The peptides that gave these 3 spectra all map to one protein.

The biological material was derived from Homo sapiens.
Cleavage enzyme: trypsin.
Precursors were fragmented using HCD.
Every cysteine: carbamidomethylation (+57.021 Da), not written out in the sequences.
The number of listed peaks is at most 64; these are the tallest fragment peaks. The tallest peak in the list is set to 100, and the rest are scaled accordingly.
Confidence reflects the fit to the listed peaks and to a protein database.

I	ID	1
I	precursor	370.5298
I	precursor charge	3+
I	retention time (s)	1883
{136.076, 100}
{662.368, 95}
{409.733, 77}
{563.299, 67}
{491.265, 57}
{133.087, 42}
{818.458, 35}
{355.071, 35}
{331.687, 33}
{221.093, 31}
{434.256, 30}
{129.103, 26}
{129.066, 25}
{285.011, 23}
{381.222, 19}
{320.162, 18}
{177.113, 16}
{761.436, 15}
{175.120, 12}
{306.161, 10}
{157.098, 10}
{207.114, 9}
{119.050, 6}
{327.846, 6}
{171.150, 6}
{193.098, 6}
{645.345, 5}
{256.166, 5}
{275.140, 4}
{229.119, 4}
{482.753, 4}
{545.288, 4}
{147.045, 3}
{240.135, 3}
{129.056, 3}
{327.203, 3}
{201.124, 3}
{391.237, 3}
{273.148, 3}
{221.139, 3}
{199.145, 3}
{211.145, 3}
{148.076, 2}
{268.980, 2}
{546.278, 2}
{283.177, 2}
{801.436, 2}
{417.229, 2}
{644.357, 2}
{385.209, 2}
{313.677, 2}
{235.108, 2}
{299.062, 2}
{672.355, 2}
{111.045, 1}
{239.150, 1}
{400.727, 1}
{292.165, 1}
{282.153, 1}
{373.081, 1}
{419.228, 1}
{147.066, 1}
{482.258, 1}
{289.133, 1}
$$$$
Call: GAYGVVEKMR
Probability: 0.99
Assigned peaks: 129.066 = b2; 129.103 = internal GV-CO; 136.076 = Y immonium; 157.098 = internal GV; 171.150 = internal VV-CO; 175.120 = y1; 193.098 = internal YG-CO; 199.145 = internal VV; 201.124 = internal VE-CO; 207.114 = internal AY-CO; 221.093 = internal YG; 229.119 = internal VE; 235.108 = internal AY; 256.166 = internal GVV; 273.148 = y4-H2O++; 282.153 = y4++; 289.133 = y2-NH3; 306.161 = y2; 320.162 = internal YGV; 327.846 = y8+++; 331.687 = y5++; 381.222 = y6++; 385.209 = internal GVVE; 400.727 = y7-H2O++; 409.733 = y7++; 417.229 = y3-NH3; 419.228 = internal YGVV; 434.256 = y3; 482.258 = y8-H2O++; 482.753 = y8-NH3++; 491.265 = y8++; 545.288 = y4-H2O; 546.278 = y4-NH3; 563.299 = y4; 644.357 = y5-H2O; 645.345 = y5-NH3; 662.368 = y5; 761.436 = y6; 801.436 = y7-NH3; 818.458 = y7

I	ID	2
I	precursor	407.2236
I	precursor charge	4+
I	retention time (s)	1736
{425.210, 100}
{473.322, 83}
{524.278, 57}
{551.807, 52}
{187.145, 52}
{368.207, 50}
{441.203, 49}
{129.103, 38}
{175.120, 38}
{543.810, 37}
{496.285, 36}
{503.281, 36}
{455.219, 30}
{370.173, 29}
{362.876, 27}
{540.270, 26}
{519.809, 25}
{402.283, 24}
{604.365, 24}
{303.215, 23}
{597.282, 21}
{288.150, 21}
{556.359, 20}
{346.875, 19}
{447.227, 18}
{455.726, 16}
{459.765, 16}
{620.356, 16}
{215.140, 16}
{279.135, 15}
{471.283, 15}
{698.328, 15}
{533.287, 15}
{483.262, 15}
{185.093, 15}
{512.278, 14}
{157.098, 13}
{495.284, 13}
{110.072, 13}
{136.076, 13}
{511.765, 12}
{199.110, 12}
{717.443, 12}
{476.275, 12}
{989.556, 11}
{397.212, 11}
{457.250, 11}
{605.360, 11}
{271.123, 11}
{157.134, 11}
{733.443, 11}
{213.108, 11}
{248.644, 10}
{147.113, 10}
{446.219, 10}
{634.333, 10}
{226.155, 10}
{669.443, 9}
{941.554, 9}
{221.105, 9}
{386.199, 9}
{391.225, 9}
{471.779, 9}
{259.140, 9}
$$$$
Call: MRHVPSGQIM(ox)AVKR
Probability: 0.98
Assigned peaks: 110.072 = H immonium; 157.098 = internal PS-CO; 175.120 = y1; 185.093 = internal PS; 213.108 = b3++; 271.123 = b2-NH3; 288.150 = b2; 303.215 = y2; 368.207 = y10+++; 370.173 = internal PSGQ; 391.225 = precursor-CH4SO++++; 397.212 = a3; 402.283 = y3; 425.210 = b3; 447.227 = b8++; 459.765 = y8++; 471.283 = y9-CH4SO++; 473.322 = y4; 483.262 = internal PSGQI; 496.285 = a4; 503.281 = y9++; 519.809 = y10-CH4SO++; 524.278 = b4; 551.807 = y10++; 556.359 = y5-CH4SO; 620.356 = y5; 669.443 = y6-CH4SO; 733.443 = y6; 941.554 = y9-CH4SO

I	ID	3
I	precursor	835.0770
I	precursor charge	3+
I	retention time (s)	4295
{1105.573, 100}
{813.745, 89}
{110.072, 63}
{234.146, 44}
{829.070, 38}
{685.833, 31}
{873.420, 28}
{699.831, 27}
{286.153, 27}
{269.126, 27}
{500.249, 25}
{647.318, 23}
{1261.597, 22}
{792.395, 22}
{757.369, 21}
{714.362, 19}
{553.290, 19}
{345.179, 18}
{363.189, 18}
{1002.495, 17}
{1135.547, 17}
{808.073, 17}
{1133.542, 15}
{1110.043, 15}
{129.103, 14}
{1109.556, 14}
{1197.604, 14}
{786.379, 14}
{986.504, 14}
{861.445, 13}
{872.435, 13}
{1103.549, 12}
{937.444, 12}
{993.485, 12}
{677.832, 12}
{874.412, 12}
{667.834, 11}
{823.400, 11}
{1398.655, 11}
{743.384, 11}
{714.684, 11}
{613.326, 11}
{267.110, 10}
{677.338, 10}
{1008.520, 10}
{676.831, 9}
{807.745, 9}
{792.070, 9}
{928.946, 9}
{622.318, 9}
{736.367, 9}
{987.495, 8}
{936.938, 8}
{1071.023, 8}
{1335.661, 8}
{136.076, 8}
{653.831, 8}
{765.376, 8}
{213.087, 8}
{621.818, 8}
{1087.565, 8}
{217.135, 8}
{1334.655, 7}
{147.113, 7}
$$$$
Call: ERPTYPELM(ox)QHPFFTLHESK
Probability: 0.99
Assigned peaks: 110.072 = H immonium; 129.103 = y1-H2O; 136.076 = Y immonium; 147.113 = y1; 234.146 = y2; 267.110 = internal HE; 269.126 = b2-NH3; 286.153 = b2; 345.179 = y3-H2O; 363.189 = y3; 500.249 = y4; 553.290 = y9++; 613.326 = y5; 621.818 = y10++; 622.318 = y10++ isotope; 647.318 = b5; 677.338 = y11-NH3++; 699.831 = b11++; 813.745 = precursor-CH4SO+++; 829.070 = precursor-H2O+++; 861.445 = y7; 873.420 = b7; 928.946 = y15++; 936.938 = b15-H2O++; 937.444 = b15-NH3++; 986.504 = b8; 993.485 = b16-H2O++; 1002.495 = b16++; 1008.520 = y8; 1071.023 = b17++; 1087.565 = y9-H2O; 1105.573 = y9; 1109.556 = y18++; 1133.542 = b9; 1135.547 = b18++; 1197.604 = b10-CH4SO; 1261.597 = b10; 1334.655 = b11-CH4SO; 1335.661 = b11-CH4SO isotope; 1398.655 = b11

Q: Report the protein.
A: Dual specificity mitogen-activated protein kinase kinase 6 (MAP2K6, P52564).

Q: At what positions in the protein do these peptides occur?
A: GAYGVVEKMR (62-71), MRHVPSGQIMAVKR (70-83), ERPTYPELMQHPFFTLHESK (301-320).

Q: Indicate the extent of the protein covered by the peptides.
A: 42/334 residues (13%).